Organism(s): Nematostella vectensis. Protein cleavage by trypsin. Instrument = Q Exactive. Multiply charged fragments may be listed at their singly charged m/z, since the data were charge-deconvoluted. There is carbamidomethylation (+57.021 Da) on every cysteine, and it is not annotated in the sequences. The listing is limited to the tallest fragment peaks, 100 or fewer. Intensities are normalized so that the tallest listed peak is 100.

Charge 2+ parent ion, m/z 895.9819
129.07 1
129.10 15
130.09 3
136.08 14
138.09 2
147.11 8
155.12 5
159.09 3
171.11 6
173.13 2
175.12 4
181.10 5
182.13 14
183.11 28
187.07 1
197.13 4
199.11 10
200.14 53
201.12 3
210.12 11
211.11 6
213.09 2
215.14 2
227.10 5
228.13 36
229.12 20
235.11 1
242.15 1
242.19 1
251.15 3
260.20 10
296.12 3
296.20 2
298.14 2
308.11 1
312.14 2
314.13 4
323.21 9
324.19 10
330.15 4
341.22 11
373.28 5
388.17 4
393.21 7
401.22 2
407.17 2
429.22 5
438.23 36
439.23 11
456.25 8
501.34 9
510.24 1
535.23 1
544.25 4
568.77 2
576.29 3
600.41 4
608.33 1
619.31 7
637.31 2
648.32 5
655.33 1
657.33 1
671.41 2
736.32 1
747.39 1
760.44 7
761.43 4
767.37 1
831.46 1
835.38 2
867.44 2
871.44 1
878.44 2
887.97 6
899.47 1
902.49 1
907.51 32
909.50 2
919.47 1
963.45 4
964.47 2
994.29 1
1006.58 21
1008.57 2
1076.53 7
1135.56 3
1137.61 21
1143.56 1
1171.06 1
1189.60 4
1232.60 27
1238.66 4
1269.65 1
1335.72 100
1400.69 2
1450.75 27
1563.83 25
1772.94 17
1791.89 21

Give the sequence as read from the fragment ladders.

The precursor's neutral mass is 1789.949 Da, given m/z 895.9819 and charge 2+.

y series, C-terminal residue first, counted from water plus a proton (19.018):
y1 147.11: +128.09 = K
y2 260.20: +113.09 = L/I
y3 373.28: +113.08 = L/I
y4 501.34: +128.06 = Q
y5 600.41: +99.07 = V
y6 760.44: +160.03 = C(+57.02)
y7 907.51: +147.07 = F
y8 1006.58: +99.07 = V
y9 1137.61: +131.03 = M
y10 1238.66: +101.05 = T
y11 1335.72: +97.06 = P
y12 1450.75: +115.03 = D
y13 1563.83: +113.08 = L/I
Mass difference, last y ion to MH+: 227.13 = a mass that would fit A + R, or L/I + N, or Q + V

Here is the b series, read from the N-terminus and starting from a proton (1.007):
b2 228.13: +227.12 = a mass that would fit A + R, or L/I + N, or Q + V
b3 341.22: +113.09 = L/I
b4 456.25: +115.03 = D

Together the steps give <gap 227.12>LDPTMVFCVQLLK, with each open stretch written as its mass. L = Leu or Ile.

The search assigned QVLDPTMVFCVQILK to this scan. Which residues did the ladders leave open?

227.12 = QV (calculated 227.127)
Total: 1789.947 Da calculated, 1789.949 Da from the precursor.

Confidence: confident
Fragment matches:
147.11	y1
260.20	y2
373.28	y3
501.34	y4
600.41	y5
760.44	y6
907.51	y7
1006.58	y8
1137.61	y9
1238.66	y10
1335.72	y11
1450.75	y12
1563.83	y13
228.13	b2
341.22	b3
456.25	b4
129.10	y1-H2O
130.09	y1-NH3
242.19	y2-H2O
210.12	b2-H2O
211.11	b2-NH3
323.21	b3-H2O
324.19	b3-NH3
438.23	b4-H2O
767.37	b7-H2O
200.14	a2
171.11	int(PT-CO)
181.10	int(PT-H2O)
199.11	int(PT)
201.12	int(LD-CO)
213.09	int(DP)
229.12	int(LD)
242.15	int(QI)
296.12	int(DPT-H2O)
308.11	int(FC)
312.14	int(PTM-H2O)
314.13	int(DPT)
330.15	int(PTM)
388.17	int(CVQ)
407.17	int(VFC)
429.22	int(PTMV)
535.23	int(FCVQ)
576.29	int(PTMVF)